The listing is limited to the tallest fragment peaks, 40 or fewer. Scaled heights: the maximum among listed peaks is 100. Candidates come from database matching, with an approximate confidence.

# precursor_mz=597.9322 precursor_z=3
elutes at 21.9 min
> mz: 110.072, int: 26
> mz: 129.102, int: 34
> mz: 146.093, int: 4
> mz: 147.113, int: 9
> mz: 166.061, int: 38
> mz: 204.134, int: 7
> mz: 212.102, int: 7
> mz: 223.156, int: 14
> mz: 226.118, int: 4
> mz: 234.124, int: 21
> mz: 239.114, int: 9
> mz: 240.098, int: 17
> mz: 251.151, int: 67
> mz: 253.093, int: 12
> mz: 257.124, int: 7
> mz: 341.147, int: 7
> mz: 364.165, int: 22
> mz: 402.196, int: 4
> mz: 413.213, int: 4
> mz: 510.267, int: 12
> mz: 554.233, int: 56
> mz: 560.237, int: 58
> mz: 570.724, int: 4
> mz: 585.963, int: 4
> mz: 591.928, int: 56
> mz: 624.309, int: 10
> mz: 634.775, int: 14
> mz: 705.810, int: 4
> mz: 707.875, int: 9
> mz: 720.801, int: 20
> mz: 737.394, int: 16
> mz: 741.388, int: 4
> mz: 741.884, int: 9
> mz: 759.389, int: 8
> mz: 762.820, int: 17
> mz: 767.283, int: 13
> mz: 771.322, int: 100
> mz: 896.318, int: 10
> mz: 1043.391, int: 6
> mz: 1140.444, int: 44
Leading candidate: IHTGDKPFEC(cam)QDC(cam)GK
How sure: more likely than not, 65%
Lower-ranked matches: IHSGEKPFEC(cam)NEC(cam)GK (less likely, 30%)
The evidence is split between these peptides.
Measured neutral mass: 1790.775 Da
Labelled peaks for the first candidate:
* 110.072 = immonium H
* 129.102 = y1-H2O
* 147.113 = y1
* 204.134 = y2
* 223.156 = a2
* 239.114 = internal-HT
* 240.098 = y4 2+
* 251.151 = b2
* 364.165 = y3
* 402.196 = internal-TGDK
* 560.237 = y14 3+
* 570.724 = y9 2+
* 591.928 = p-H2O 3+
* 634.775 = y10 2+
* 705.810 = b12-H2O 2+
* 720.801 = y12 2+
* 767.283 = y6
* 771.322 = y13 2+
* 896.318 = y7
* 1043.391 = y8
* 1140.444 = y9

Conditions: The sample under study is from Homo sapiens. Sample details: strain: U2OS; material: cells; method: Q Exactive HF; fraction: F1. Cleavage enzyme: trypsin. Fragment ions were generated by HCD.